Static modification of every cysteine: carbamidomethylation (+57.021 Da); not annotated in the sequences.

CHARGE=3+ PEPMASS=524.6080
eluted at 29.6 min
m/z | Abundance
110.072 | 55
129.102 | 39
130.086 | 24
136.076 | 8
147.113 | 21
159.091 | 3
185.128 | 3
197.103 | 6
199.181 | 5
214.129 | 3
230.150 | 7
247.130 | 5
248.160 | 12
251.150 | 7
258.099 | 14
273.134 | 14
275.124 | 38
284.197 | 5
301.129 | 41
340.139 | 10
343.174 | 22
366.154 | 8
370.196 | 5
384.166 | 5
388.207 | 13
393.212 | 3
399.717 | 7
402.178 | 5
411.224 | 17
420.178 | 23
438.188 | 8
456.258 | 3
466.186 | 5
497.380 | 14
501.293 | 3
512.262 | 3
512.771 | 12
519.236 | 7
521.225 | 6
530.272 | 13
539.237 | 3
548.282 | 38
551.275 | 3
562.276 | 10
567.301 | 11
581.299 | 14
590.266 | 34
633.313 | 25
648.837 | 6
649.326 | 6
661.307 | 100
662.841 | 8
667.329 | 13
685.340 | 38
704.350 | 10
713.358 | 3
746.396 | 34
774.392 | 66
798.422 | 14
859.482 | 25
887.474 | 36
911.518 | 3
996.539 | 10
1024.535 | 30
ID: GRMSSAALIHHYTK 99%
Calculated mass: 1570.8038 Da | Cleavages seen: 10 of 13 | From protein: 4-hydroxy-2-oxoglutarate aldolase, mitochondrial (HOGA1, Q86XE5) | Residues: 143-156 | Organism: Homo sapiens | Order not shown by the fragments: G1-R2, M3-S5
Ion assignments:
* 110.072 = immonium H
* 129.102 = y1-H2O+
* 130.086 = y1-NH3+
* 136.076 = immonium Y
* 147.113 = y1+
* 185.128 = internal AL
* 197.103 = b2-NH3+
* 214.129 = b2+
* 230.150 = y2-H2O+
* 247.130 = internal HH-CO
* 248.160 = y2+
* 251.150 = internal IH
* 273.134 = internal HY-CO
* 275.124 = internal HH
* 301.129 = internal HY
* 343.174 = y5++
* 384.166 = internal HYT-H2O
* 388.207 = internal IHH
* 393.212 = y3-H2O+
* 399.717 = y6++
* 402.178 = internal HYT
* 411.224 = y3+
* 438.188 = internal HHY
* 456.258 = y7++
* 501.293 = internal LIHH
* 512.771 = b10++
* 519.236 = b5+
* 530.272 = y4-H2O+
* 539.237 = internal HHYT
* 548.282 = y4+
* 551.275 = internal IHHY
* 562.276 = a6+
* 581.299 = b11++
* 590.266 = b6+
* 633.313 = a7+
* 661.307 = b7+
* 667.329 = y5-H2O+
* 685.340 = y5+
* 704.350 = b13-H2O++
* 713.358 = b13++
* 746.396 = a8+
* 774.392 = b8+
* 798.422 = y6+
* 859.482 = a9+
* 887.474 = b9+
* 911.518 = y7+
* 996.539 = a10+
* 1024.535 = b10+

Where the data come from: Sample from Homo sapiens. Enzyme used for proteolysis: trypsin. Fragmentation type: HCD.